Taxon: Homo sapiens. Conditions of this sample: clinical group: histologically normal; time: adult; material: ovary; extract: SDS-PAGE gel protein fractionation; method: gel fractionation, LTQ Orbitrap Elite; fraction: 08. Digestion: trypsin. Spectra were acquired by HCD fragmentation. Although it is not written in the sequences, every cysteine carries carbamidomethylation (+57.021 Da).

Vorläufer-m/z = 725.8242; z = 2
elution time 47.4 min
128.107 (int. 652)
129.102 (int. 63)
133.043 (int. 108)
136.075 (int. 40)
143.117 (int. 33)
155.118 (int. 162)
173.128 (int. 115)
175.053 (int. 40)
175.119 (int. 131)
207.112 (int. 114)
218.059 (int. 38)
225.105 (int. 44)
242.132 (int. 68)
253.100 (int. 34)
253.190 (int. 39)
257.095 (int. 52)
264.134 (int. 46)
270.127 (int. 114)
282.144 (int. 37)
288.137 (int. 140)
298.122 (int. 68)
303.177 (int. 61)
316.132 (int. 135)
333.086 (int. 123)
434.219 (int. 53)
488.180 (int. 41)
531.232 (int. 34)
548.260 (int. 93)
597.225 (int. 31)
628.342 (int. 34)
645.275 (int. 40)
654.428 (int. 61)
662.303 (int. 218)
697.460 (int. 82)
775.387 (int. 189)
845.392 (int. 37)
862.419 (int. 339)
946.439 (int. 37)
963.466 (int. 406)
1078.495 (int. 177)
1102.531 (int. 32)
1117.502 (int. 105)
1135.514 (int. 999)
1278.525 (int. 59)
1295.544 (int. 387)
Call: [+42.0106]-LCGDTSLNNMQR
Conf.: high
Next best: none
Matched intensity: 79%
Protein match: Importin-5 (IPO5, O00410)
Organism: Homo sapiens
Precursor neutral mass: 1449.634 Da
Order taken from the database: none
Matched peaks: 1135.514 y10, 128.107 a1, 963.466 y8, 1295.544 y11, 862.419 y7, 662.303 y5, 775.387 y6, 1078.495 y9, 288.137 a2, 316.132 b2, 175.119 y1, 333.086 internal-CGD, 133.043 imm(C(cam)), 1117.502 y10-18, 548.260 y4, 298.122 b2-18, 303.177 y2, 1278.525 y11-17, 434.219 y3, 488.180 b4, 645.275 y5-17, 218.059 internal-CG, 946.439 y8-17, 845.392 y7-17, 531.232 y4-17